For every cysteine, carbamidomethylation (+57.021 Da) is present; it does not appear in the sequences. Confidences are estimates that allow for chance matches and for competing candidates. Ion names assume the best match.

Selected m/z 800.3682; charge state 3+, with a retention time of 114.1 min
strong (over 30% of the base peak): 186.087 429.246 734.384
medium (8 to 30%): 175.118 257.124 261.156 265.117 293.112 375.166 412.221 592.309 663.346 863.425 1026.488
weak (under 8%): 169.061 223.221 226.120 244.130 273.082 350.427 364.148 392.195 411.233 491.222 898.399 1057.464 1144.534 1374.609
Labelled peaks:
y(2) 261.156
y(4) 429.246
y(5) 592.309
y(6) 663.346
y(7) 734.384
y(8) 863.425
y(9) 1026.488
y(17) 2+ 898.399
b(2) 186.087
b(3) 257.124
b(5) 491.222
b(11) 1057.464
y(2)-NH3 244.130
y(4)-H2O 411.233
y(4)-NH3 412.221
b(2)-NH3 169.061
int(YE-CO) 265.117
int(YE) 293.112
int(YEA) 364.148
Proposed peptide: ANAYAIHGSGDSTQYEAAYPANK (high, 99%)
Molecular formula: C104H151N29O37
Theoretical neutral mass: 2398.0826 Da
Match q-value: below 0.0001
Protein: Uncharacterized protein (TRIADDRAFT_16650, B3RW93)
Order not fixed by the main ion series: A1-N2, Y4-A5, H7-D11, S12-Q14, P20-A21, N22-K23

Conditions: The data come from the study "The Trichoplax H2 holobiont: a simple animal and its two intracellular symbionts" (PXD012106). The sample was prepared from Trichoplax sp. H2. Sample conditions: material: whole animals. Protein digestion was performed with trypsin. Run on Q Exactive, fragmented with HCD.